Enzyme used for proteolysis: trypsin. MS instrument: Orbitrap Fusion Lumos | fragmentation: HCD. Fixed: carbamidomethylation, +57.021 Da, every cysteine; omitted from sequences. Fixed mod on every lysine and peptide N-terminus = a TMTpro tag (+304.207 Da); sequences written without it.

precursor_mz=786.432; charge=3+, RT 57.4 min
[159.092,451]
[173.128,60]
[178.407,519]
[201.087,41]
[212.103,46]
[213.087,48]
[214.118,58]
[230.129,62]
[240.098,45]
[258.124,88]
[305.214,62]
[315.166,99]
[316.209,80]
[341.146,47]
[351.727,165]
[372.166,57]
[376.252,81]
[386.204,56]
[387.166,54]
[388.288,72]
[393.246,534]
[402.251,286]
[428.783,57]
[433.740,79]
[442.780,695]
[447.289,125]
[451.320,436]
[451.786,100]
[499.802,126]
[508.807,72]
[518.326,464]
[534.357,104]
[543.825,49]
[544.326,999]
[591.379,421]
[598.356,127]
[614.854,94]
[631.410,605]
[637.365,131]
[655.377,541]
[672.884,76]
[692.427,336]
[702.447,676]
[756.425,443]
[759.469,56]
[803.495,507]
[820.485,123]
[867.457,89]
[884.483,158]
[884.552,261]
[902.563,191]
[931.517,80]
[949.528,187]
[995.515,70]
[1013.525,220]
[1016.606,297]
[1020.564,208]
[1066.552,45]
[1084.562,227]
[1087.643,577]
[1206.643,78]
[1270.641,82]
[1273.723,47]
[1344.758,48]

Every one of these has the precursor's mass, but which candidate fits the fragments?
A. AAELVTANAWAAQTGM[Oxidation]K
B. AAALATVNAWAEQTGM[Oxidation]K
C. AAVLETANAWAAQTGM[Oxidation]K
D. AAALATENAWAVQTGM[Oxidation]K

Option: B; peptide: AAALATVNAWAEQTGM[Oxidation]K.

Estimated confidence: 99%
Peak annotations:
imm W	159.09
internal AE	201.09
internal VN	214.12
internal AW-CO	230.13
internal AW	258.12
intact tag	305.21
internal TVN	315.17
internal NAW	372.17
b1	376.25
internal ATVN	386.20
internal WAE	387.17
y5-H2O^2+	433.74
b2	447.29
y1	451.32
b3	518.33
y2-CH4SO	534.36
y3-CH4SO	591.38
y2	598.36
b4	631.41
y3-H2O	637.37
y3	655.38
y4-CH4SO	692.43
b5	702.45
y4	756.43
b6	803.50
y5-CH4SO	820.49
y5-NH3	867.46
y5	884.48
b7-H2O	884.55
b7	902.56
y6-CH4SO	949.53
y6-H2O	995.52
y6	1013.53
b8	1016.61
y7-CH4SO	1020.56
y7-H2O	1066.55
y7	1084.56
b9	1087.64
y8-CH4SO	1206.64
y8	1270.64
b10	1273.72
b11	1344.76